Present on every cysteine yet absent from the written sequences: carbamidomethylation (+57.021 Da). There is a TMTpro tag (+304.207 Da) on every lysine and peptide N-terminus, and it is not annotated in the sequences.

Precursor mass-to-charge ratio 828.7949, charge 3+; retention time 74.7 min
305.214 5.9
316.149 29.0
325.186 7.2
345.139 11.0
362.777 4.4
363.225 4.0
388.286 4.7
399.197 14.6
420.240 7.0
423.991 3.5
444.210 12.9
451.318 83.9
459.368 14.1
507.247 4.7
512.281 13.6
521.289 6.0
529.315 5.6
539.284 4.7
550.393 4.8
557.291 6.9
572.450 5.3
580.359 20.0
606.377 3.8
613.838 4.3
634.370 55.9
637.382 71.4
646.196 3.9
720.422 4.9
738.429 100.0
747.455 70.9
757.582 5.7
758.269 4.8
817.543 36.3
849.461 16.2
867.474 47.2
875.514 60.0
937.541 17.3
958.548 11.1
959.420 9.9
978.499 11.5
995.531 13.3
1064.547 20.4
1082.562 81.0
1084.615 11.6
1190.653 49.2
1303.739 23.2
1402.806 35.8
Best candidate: DTILQTVDLVSQETGEK
Posterior probability: 0.99
Formula: C95[13C]14H184N22[15N]4O38 | Error: +0.5 ppm | Share of listed intensity explained: 82% | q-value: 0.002 | Neutral mass: 2483.363 Da | Order taken from the database: T6-D8
Peaks accounted for:
305.214 5.9 whole tag
316.149 29.0 internal TVD
325.186 7.2 ?
345.139 11.0 internal SQE
362.777 4.4 ?
363.225 4.0 ?
388.286 4.7 ?
399.197 14.6 ?
420.240 7.0 b1
423.991 3.5 ?
444.210 12.9 internal QTVD
451.318 83.9 y1
459.368 14.1 ?
507.247 4.7 ?
512.281 13.6 ?
521.289 6.0 b2
529.315 5.6 ?
539.284 4.7 ?
550.393 4.8 ?
557.291 6.9 ?
572.450 5.3 ?
580.359 20.0 y2
606.377 3.8 a3
613.838 4.3 ?
634.370 55.9 b3
637.382 71.4 y3
646.196 3.9 ?
720.422 4.9 y4-H2O
738.429 100.0 y4
747.455 70.9 b4
757.582 5.7 ?
758.269 4.8 ?
817.543 36.3 ?
849.461 16.2 y5-H2O
867.474 47.2 y5
875.514 60.0 b5
937.541 17.3 ?
958.548 11.1 b6-H2O
959.420 9.9 ?
978.499 11.5 y6-NH3
995.531 13.3 y6
1064.547 20.4 y7-H2O
1082.562 81.0 y7
1084.615 11.6 ?
1190.653 49.2 b8
1303.739 23.2 b9
1402.806 35.8 b10

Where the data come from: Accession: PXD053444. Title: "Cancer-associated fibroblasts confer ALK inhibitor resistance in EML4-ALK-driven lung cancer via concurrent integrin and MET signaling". The sample derives from Homo sapiens. The sample: run type: fraction series; extract: whole proteome (no phospho-enrichment); tmt channels: vehicle (DMSO) or ALK inhibitor (AL1), monoculture or coculture with fibroblasts, 4 replicates each; fraction: 13. Digestion: trypsin. Instrument of acquisition: Q Exactive.